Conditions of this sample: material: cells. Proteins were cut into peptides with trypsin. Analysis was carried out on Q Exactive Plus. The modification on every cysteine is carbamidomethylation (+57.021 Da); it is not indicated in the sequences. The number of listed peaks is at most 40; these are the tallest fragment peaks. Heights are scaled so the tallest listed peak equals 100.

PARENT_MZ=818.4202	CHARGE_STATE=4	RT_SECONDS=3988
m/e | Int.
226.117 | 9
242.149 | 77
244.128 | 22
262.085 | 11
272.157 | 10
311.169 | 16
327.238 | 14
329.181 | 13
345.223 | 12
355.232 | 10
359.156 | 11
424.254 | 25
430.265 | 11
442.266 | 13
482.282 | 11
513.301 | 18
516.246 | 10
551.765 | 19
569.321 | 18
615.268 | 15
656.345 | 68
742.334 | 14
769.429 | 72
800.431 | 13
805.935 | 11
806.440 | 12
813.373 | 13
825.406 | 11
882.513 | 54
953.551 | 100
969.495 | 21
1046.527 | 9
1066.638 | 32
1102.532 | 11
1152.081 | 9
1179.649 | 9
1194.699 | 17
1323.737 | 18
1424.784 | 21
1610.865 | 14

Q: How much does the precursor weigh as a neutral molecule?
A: That works out to 3269.652 Da: (m/z − 1.00728) × 4.

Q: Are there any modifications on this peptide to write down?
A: Yes. The peptide carries the following: oxidation on M14.

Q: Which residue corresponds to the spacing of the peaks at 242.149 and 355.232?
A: A gap of 113.083 fits leucine or isoleucine (L/I), residue mass 113.084.

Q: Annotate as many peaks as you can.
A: 345.223 = y3; 482.282 = y4; 569.321 = y5; 656.345 = y6; 769.429 = y7; 882.513 = y8; 953.551 = y9; 1066.638 = y10; 1194.699 = y11; 1323.737 = y12; 1424.784 = y13; 1610.865 = y14; 805.935 = y14++; 1046.527 = y18++; 242.149 = b3; 355.232 = b4; 969.495 = b10; 1179.649 = b12; 327.238 = a4; 262.085 = int. NM(+15.99); 359.156 = int. TEQ; 806.440 = y14++ 13C

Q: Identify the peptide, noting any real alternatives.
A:
1. AGLLGEGNKEPINM(+15.99)GYWTEQIAILSSHGLR (confident, 99%)

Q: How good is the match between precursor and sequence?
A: Theory gives m/z 818.4199; the error is then +0.4 ppm.

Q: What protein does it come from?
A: Cation-transporting P-type ATPase N-terminal domain-containing protein (PHATRDRAFT_23629, B7GCD8), residues 526 to 555.

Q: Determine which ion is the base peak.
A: The identity of the m/z 953.551 peak is y9: the last 9 residues (AILSSHGLR), charge 1+.